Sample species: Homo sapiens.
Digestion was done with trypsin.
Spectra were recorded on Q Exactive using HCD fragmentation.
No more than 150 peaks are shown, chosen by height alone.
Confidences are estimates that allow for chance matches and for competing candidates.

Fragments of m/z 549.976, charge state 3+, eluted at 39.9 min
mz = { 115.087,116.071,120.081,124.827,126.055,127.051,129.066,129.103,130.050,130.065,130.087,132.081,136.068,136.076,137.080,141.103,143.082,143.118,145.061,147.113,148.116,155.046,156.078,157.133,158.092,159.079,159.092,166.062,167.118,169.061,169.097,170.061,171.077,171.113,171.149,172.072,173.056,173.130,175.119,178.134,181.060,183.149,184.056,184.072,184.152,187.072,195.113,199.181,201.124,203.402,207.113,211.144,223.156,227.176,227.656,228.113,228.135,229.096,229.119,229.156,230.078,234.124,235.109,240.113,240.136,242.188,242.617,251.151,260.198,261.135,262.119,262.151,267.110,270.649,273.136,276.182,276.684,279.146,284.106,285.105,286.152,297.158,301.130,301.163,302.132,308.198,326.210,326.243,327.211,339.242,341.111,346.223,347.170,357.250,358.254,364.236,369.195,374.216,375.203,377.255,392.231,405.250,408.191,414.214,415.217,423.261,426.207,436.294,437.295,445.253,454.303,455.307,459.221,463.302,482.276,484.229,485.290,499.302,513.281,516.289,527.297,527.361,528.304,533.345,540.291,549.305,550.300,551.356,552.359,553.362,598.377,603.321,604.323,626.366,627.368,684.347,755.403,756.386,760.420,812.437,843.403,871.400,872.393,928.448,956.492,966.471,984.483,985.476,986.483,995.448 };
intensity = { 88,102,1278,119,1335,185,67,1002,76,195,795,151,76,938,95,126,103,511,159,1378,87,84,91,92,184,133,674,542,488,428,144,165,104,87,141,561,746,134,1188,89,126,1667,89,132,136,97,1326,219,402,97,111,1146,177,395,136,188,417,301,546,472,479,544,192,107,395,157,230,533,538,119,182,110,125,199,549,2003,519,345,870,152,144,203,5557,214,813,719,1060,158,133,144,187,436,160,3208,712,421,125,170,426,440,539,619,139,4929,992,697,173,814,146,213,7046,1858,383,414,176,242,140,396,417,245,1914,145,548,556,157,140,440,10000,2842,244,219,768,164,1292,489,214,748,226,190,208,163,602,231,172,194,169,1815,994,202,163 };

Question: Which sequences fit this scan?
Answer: YHILVEGDGIPPPIK
Estimated probability: 99%

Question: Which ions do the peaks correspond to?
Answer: {"454.303": "y_4", "301.130": "b_2", "414.214": "b_3", "357.250": "y_3", "276.182": "y_5(2+)", "527.297": "b_4", "455.307": "y_4 isotope", "984.483": "b_9", "183.149": "int IP-CO", "147.113": "y_1", "195.113": "int PP", "626.366": "b_5", "211.144": "int IP", "129.103": "y_1-H2O", "415.217": "b_3 isotope", "136.076": "imm(Y)", "436.294": "y_4-H2O", "302.132": "b_2 isotope", "130.087": "y_1-NH3", "755.403": "b_6", "173.056": "int GD", "308.198": "int IPP", "358.254": "y_3 isotope", "405.250": "int IPPP", "273.136": "a_2", "528.304": "b_4 isotope", "229.119": "int VE", "260.198": "y_2", "251.151": "int HI", "276.684": "y_5(2+) isotope", "143.118": "int GI-CO", "627.368": "b_5 isotope", "167.118": "int PP-CO", "230.078": "int GDG", "169.061": "int EG-H2O", "364.236": "int HIL", "463.302": "int HILV", "201.124": "int VE-CO", "499.302": "a_4", "227.176": "int IL", "598.377": "a_5", "199.181": "int IL-CO", "812.437": "b_7", "956.492": "a_9", "223.156": "int HI-CO", "966.471": "b_9-H2O", "145.061": "int GD-CO", "326.243": "int ILV", "242.188": "y_2-H2O", "437.295": "y_4-H2O isotope", "339.242": "y_3-H2O", "184.152": "int IP-CO isotope", "227.656": "y_4(2+)", "187.072": "int EG", "137.080": "imm(Y) isotope", "148.116": "y_1 isotope", "171.113": "int GI"}

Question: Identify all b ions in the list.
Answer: b2, b3, b4, b5, b6, b7 and b9.

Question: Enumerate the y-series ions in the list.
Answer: y1, y2, y3, y4 and y5.